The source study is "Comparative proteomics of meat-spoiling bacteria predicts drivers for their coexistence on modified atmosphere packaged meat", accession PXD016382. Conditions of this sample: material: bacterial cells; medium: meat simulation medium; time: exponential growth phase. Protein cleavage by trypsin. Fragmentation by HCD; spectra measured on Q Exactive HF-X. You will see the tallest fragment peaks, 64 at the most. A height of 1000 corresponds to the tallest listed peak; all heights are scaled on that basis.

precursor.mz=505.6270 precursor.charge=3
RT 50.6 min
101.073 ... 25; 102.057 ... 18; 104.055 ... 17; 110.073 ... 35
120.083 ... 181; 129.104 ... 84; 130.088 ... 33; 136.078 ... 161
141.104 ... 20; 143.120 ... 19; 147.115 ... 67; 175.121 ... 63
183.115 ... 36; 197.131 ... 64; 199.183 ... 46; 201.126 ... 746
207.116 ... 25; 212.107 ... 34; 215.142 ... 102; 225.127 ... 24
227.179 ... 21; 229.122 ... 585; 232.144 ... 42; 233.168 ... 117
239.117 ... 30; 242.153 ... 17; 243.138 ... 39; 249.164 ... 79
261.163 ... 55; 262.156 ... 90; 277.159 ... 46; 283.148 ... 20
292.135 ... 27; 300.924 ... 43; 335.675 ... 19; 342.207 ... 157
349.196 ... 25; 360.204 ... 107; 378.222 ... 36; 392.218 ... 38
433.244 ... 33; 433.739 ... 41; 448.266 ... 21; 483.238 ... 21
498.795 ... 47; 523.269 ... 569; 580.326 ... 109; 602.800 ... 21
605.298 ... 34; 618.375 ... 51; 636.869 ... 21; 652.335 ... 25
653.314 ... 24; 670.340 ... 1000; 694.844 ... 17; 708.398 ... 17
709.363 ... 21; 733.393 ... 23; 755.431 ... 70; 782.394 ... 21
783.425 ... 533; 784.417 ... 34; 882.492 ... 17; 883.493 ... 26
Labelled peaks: 147.115 [y(1)], 349.196 [y(3)], 448.266 [y(4)], 618.375 [y(6)], 755.431 [y(7)], 378.222 [y(7)^2], 883.493 [y(8)], 498.795 [y(9)^2], 580.326 [y(10)^2], 636.869 [y(11)^2], 243.138 [b(2)], 129.104 [y(1)-18], 130.088 [y(1)-17], 433.739 [y(8)-17^2], 225.127 [b(2)-18], 102.057 [a(1)], 215.142 [a(2)], 101.073 [Q immonium], 104.055 [M immonium], 110.073 [H immonium], 136.078 [Y immonium]
Assignment: ELIYLQHGIVAMK
ID confidence: 0.99
Alternative assignments: n/a
Chemical formula: C70H115N17O18S
Theoretical neutral mass: 1513.8327 Da
Precursor error: +17.5 ppm
Cleavages seen: 9 of 12
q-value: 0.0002
Order not shown by the fragments: E1-L2, G8-I9, A11-M12
Probably co-isolated: DLLFYQGR [z=2] - 175.121 [y(1)], 229.122 [b(2)], 232.144 [y(2)], 342.207 [b(3)], 360.204 [y(3)], 523.269 [y(4)], 670.340 [y(5)], 783.425 [y(6)]